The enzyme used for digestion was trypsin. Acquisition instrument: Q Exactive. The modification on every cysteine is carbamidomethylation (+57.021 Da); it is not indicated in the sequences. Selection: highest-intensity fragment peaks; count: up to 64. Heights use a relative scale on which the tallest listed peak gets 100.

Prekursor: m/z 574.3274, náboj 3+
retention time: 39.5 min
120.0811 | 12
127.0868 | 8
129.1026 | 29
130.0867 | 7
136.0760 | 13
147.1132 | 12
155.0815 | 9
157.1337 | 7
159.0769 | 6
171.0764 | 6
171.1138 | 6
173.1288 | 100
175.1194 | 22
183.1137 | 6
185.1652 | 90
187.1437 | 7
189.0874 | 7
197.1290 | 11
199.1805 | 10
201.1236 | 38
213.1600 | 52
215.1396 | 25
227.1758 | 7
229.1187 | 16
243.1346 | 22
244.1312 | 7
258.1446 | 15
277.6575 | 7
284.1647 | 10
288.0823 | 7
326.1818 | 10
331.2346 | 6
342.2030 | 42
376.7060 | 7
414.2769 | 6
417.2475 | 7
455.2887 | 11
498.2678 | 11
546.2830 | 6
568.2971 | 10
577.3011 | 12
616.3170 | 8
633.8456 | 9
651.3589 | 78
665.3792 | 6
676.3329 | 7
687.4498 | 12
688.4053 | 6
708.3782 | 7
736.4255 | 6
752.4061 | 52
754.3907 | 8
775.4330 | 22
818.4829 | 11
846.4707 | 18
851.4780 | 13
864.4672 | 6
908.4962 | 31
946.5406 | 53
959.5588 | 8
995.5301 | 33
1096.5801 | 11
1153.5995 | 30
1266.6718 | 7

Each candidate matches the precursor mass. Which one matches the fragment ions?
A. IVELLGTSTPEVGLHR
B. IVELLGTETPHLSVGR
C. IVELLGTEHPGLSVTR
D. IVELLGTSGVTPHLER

D, IVELLGTSGVTPHLER. b and y ion matches: 12 for A, 11 for B, 11 for C and 19 for D.

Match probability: 0.99
Peak annotations: 159.0769 [int GT] | 171.0764 [int TS-18] | 171.1138 [int LG] | 173.1288 [int VT-28] | 175.1194 [y1] | 183.1137 [int VT-18] | 185.1652 [a2] | 189.0874 [int TS] | 199.1805 [int LL-28] | 201.1236 [int VT] | 213.1600 [b2] | 215.1396 [int EL-28] | 227.1758 [int LL] | 229.1187 [int VE] | 243.1346 [int EL] | 244.1312 [int SGV] | 258.1446 [int GVT] | 277.6575 [y4^2] | 326.1818 [y5^2] | 342.2030 [b3] | 376.7060 [y6^2] | 417.2475 [y3] | 455.2887 [b4] | 498.2678 [y9^2] | 568.2971 [y11-18^2] | 577.3011 [y11^2] | 633.8456 [y12^2] | 651.3589 [y5] | 752.4061 [y6] | 851.4780 [y7] | 908.4962 [y8] | 995.5301 [y9] | 1096.5801 [y10] | 1153.5995 [y11] | 1266.6718 [y12]